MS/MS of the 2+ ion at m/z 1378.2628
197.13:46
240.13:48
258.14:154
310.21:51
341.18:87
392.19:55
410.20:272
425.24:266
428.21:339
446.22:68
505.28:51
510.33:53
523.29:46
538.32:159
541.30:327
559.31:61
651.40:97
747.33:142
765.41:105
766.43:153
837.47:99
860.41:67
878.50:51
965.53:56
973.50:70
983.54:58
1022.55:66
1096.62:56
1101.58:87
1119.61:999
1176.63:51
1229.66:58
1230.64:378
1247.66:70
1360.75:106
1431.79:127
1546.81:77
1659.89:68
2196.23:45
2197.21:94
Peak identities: 765.41 -> y6+ | 878.50 -> y7+ | 965.53 -> y8+ | 1022.55 -> y9+ | 1119.61 -> y10+ | 1247.66 -> y11+ | 1360.75 -> y12+ | 1431.79 -> y13+ | 1546.81 -> y14+ | 1659.89 -> y15+ | 2197.21 -> y20+ | 258.14 -> b2+ | 446.22 -> b4+ | 559.31 -> b5+ | 983.54 -> b9+ | 1096.62 -> b10+ | 1101.58 -> y10-H2O+ | 1229.66 -> y11-H2O+ | 1230.64 -> y11-NH3+ | 240.13 -> b2-H2O+ | 341.18 -> b3-H2O+ | 428.21 -> b4-H2O+ | 541.30 -> b5-H2O+ | 197.13 -> internal PV | 310.21 -> internal LPV | 425.24 -> internal PVLD | 538.32 -> internal PVLDL
Assignment: (+57.02)-ISTSLPVLDLIDAIQPGSINYDLLK
ID confidence: 75%
Measured neutral mass: 2754.511 Da

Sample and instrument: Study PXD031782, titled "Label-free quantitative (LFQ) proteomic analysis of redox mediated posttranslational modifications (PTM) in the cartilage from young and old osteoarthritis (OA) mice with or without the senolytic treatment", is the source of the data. Taxonomy: Mus musculus. Sample details: strain: C57BL/6; material: knee joint cartilage; health: osteoarthritis (anterior cruciate ligament transection). The proteins were cleaved with trypsin. The mass spectrometer used for acquisition was Q Exactive HF.